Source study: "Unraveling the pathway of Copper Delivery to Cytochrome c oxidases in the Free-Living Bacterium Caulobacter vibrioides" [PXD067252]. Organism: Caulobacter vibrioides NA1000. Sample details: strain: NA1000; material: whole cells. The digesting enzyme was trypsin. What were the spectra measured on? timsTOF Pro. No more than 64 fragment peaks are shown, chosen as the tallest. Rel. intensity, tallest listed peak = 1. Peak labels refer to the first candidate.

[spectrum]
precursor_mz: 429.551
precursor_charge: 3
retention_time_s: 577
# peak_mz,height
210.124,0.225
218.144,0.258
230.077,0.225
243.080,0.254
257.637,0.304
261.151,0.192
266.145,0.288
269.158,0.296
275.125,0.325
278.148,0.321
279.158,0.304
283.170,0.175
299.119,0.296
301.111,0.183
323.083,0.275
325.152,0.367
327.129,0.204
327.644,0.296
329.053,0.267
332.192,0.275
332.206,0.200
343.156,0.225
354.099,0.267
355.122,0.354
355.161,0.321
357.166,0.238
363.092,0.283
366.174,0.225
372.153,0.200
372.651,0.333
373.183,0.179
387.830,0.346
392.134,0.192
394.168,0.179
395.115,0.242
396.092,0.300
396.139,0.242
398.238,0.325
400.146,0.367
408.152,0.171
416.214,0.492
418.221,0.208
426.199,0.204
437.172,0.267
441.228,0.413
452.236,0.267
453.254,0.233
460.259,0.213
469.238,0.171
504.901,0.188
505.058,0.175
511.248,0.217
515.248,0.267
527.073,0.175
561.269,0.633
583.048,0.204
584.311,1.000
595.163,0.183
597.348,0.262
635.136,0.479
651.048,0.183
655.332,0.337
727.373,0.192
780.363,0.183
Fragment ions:
261.151 y2 +KN
332.192 y3 +A
561.269 y5 +ND
416.214 b4
584.311 b6 +PA
655.332 b7 +A
269.158 b3-H2O
Suggested sequence: TKGEPAAANDAKN, probability 99%
Share of listed intensity explained: 18%; From protein: Sec translocon accessory complex subunit YajC (CCNA_02071, A0A0H3CB17); Position in protein: 91-103; Organism: Caulobacter vibrioides; Precursor neutral mass: 1285.631 Da; Order taken from the database: T1-E4, P5-A6, N9-D10, K12-N13